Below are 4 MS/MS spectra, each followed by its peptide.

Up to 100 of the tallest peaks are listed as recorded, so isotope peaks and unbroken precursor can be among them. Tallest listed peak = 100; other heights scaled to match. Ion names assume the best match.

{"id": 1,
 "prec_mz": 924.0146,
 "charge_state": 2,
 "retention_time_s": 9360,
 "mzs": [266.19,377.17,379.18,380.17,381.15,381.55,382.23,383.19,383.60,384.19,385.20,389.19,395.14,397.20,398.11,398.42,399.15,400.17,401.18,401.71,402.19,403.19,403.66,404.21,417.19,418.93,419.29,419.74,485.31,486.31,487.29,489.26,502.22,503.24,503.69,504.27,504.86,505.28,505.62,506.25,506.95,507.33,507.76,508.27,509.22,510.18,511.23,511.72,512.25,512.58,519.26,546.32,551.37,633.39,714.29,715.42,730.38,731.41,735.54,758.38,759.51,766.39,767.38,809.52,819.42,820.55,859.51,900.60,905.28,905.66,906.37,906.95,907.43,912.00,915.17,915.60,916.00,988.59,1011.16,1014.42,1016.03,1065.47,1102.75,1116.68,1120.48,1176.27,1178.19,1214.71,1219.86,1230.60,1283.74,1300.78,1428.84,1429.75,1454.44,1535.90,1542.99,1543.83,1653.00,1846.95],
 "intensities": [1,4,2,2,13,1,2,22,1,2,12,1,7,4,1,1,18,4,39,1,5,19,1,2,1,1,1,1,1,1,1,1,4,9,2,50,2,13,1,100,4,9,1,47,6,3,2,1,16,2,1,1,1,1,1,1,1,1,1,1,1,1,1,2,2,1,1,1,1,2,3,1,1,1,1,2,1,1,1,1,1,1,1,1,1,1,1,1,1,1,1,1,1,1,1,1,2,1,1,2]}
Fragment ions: 399.15 y3-H2O
First choice: [iTRAQ8plex]-NQALQELISELER
ID confidence: 0.90
Other candidates: nothing close
Error: +2.4 ppm
Bonds covered: 0 of 12
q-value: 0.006

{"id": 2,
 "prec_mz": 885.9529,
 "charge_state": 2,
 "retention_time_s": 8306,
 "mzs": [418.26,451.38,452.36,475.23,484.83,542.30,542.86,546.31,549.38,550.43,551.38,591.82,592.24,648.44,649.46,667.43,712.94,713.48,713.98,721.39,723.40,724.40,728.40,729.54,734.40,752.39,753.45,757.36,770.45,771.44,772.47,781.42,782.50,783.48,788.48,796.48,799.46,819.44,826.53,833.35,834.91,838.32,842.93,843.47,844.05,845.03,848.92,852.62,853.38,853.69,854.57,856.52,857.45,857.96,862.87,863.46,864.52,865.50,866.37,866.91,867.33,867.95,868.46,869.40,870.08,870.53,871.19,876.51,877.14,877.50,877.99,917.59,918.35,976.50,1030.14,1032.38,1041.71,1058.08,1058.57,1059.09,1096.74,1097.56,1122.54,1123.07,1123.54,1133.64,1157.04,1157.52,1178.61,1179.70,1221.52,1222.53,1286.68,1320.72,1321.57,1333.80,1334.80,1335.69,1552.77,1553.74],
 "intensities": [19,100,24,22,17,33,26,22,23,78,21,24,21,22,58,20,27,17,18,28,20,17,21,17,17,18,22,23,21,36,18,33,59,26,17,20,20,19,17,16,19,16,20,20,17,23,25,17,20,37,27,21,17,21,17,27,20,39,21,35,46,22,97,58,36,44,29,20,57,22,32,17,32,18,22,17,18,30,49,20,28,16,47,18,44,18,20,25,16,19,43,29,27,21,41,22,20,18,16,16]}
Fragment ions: 418.26 b3; 451.38 y1; 452.36 y1 isotope; 475.23 b4; 546.31 b5; 550.43 y2; 551.38 y2 isotope; 649.46 y3; 796.48 y4; 799.46 y13 2+; 853.69 y5; 877.14 precursor-H2O 2+; 918.35 b9; 1096.74 y8; 1097.56 y8 isotope; 1122.54 b11; 1221.52 b12; 1222.53 b12 isotope; 1320.72 b13
First choice: [Acetyl]-MMLGAEGGEGFVVK[iTRAQ8plex]
ID confidence: 0.99
Other candidates: nothing close
Error: -4.9 ppm
Bonds covered: 10 of 13
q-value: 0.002

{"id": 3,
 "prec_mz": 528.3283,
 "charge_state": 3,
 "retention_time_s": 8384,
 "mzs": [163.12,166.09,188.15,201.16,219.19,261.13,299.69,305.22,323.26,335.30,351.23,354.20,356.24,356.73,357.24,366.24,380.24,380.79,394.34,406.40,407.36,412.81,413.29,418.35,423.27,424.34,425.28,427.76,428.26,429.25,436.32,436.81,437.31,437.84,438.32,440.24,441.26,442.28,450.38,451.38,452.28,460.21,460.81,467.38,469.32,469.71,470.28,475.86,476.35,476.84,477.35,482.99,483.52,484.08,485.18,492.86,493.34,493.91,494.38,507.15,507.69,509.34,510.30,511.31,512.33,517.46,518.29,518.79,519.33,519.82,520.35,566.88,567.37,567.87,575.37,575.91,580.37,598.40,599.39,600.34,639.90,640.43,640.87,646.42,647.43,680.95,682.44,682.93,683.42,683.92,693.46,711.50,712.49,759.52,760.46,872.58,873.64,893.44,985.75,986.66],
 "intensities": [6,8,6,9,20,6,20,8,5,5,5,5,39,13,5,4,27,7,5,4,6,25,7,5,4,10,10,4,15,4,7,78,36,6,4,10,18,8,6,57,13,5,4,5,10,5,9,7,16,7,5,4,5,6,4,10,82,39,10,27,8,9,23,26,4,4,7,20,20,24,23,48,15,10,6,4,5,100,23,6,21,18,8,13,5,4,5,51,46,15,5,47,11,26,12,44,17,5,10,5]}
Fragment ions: 299.69 y2 2+; 356.24 y3 2+; 380.24 b4 2+; 412.81 y4 2+; 418.35 b1; 436.81 b5 2+; 451.38 y1; 452.28 y1 isotope; 469.32 y5 2+; 493.34 b6 2+; 517.46 b2; 566.88 b7 2+; 580.37 y2-H2O; 598.40 y2; 599.39 y2 isotope; 646.42 b3; 647.43 b3 isotope; 693.46 y3-H2O; 711.50 y3; 712.49 y3 isotope; 759.52 b4; 760.46 b4 isotope; 872.58 b5; 873.64 b5 isotope; 985.75 b6; 986.66 b6 isotope
First choice: [iTRAQ8plex]-IVEILLM[Oxidation]K[iTRAQ8plex]
ID confidence: 0.99
Other candidates: nothing close
Error: -22.6 ppm
Bonds covered: 7 of 7
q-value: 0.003

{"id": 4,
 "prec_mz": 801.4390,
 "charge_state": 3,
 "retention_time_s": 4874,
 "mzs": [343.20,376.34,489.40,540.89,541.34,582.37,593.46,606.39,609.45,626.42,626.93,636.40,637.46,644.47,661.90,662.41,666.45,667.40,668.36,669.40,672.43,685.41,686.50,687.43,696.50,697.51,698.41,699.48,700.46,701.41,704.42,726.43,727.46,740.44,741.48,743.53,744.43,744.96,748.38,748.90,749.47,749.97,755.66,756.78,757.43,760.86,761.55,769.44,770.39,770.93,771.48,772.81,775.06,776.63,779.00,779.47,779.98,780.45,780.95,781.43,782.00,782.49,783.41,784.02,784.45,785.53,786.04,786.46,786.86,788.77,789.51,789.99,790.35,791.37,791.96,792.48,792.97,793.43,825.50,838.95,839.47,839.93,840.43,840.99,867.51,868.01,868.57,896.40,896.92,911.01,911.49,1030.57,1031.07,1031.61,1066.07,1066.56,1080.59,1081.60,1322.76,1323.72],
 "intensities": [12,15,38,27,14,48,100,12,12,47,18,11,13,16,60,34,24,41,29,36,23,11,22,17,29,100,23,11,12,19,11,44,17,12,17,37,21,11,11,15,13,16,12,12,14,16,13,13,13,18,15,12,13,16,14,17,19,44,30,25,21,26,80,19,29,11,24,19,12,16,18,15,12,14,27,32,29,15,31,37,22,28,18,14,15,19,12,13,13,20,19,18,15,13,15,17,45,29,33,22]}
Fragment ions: 343.20 y3; 376.34 b1; 540.89 y12 2+; 582.37 y6; 661.90 b12 2+; 669.40 y7; 726.43 y8; 727.46 y8 isotope; 743.53 b5; 744.43 b5 isotope; 780.45 b15-H2O 2+; 789.51 b15 2+; 825.50 y9; 838.95 b16 2+; 867.51 b17 2+; 911.01 b18 2+; 1030.57 b21 2+; 1066.07 b22 2+; 1080.59 y12; 1081.60 y12 isotope; 1322.76 b12; 1323.72 b12 isotope
First choice: [iTRAQ8plex]-APAAQPPATAAAPSAVGSPAAAPR
ID confidence: 0.90
Other candidates: nothing close
Error: -2.9 ppm
Bonds covered: 9 of 23
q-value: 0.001

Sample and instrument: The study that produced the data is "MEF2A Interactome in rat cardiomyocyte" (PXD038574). The material is from Rattus norvegicus. Sample conditions: strain: Sprague Dawley; material: primary neonatal cardiomyocytes; treatment: anti-Flag immunoprecipitation; medium: DMEM/F12 with 10% fetal bovine serum; mixed conditions: 3 Flag-MEF2A transfected and 3 non-transfected control IPs. The enzyme used for digestion was trypsin. Recorded with CID fragmentation (instrument: Orbitrap Fusion). Fragments were measured at unit resolution, so match them within 0.5 m/z.